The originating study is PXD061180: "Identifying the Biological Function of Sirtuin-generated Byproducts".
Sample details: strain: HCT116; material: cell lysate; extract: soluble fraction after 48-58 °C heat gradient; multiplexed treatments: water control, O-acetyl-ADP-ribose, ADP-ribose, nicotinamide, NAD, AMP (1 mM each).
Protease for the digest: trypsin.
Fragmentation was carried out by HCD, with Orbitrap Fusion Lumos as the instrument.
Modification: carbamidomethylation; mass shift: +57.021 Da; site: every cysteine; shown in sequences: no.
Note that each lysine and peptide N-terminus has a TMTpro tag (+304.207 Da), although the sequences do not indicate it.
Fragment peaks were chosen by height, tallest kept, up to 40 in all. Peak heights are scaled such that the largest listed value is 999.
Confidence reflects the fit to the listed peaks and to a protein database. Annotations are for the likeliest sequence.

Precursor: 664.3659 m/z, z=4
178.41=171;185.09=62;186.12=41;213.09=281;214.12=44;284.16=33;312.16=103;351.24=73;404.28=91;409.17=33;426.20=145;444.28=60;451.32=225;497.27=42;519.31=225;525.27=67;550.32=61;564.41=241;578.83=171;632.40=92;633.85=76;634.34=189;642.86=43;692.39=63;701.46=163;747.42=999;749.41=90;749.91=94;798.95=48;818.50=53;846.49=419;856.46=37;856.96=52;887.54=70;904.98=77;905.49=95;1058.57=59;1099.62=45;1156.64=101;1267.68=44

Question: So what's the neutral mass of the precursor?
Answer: 2653.434 Da, the result of (m/z minus 1.00728) times 4.

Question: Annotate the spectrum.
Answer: 451.32 [y1 +K], 564.41 [y2 +L], 701.46 [y3 +H], 351.24 [y3^2], 887.54 [y4 +W], 444.28 [y4^2], 1099.62 [y6 +PD], 550.32 [y6^2], 1156.64 [y7 +G], 578.83 [y7^2], 642.86 [y8^2 +Q], 692.39 [y9^2 +V], 749.41 [y10^2 +N], 798.95 [y11^2 +V], 856.46 [y12^2 +D], 904.98 [y13^2 +P], 404.28 [b1 +V], 519.31 [b2 +D], 632.40 [b3 +I], 747.42 [b4 +D], 846.49 [b5 +V], 1058.57 [b7 +PD], 1267.68 [y8-NH3], 633.85 [y8-H2O^2], 634.34 [y8-NH3^2], 818.50 [a5], 185.09 [int. PD-CO], 186.12 [int. VN-CO], 213.09 [int. PD], 214.12 [int. VN], 312.16 [int. DVP], 426.20 [int. PDVN], 525.27 [int. PDVNV], 749.91 [y10^2 M+1], 856.96 [y12^2 M+1], 905.49 [y13^2 M+1]

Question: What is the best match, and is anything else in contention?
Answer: VDIDVPDVNVQGPDWHLK [very strong, 99%]

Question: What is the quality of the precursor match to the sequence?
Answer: The expected m/z is 664.3663, making the error -0.6 ppm.